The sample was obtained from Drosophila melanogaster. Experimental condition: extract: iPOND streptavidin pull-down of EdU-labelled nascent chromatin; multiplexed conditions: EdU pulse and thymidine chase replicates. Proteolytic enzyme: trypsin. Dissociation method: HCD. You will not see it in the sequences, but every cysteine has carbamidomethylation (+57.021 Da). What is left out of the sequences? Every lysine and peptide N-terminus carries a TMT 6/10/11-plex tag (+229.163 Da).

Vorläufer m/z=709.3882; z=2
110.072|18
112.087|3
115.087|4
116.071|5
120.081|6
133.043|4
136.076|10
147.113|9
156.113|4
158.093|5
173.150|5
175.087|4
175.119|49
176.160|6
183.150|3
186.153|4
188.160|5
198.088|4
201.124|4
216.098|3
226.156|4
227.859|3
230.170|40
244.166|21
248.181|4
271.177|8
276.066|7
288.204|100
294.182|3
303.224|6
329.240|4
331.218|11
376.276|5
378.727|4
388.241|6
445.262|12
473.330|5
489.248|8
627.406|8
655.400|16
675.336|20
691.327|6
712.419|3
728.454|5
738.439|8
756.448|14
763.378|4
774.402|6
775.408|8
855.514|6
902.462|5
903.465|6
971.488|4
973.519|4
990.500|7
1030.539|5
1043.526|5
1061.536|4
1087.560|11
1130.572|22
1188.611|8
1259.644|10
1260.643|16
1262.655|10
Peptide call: TGGPLTVCDIR
Reliability: confident
PTMs: only the fixed ones | Molecular formula: C57[13C]4H105N16[15N]O19S | Theoretical neutral mass: 1416.7598 Da | Order not fixed by the main ion series: P4-L5, C8-D9
Peaks accounted for:
y1	175.12
y2	288.20
y6	763.38
y8	973.52
y9	1030.54
y10	1087.56
b1	331.22
b2	388.24
b3	445.26
b5	655.40
b6	756.45
b7	855.51
b9	1130.57
y1-NH3	158.09
y2-NH3	271.18
b6-H2O	738.44
a1	303.22
a5	627.41
a6	728.45
internal-TV	201.12
internal-CD	276.07
imm. R-NH3	112.09
imm. C(cam)	133.04
whole tag	230.17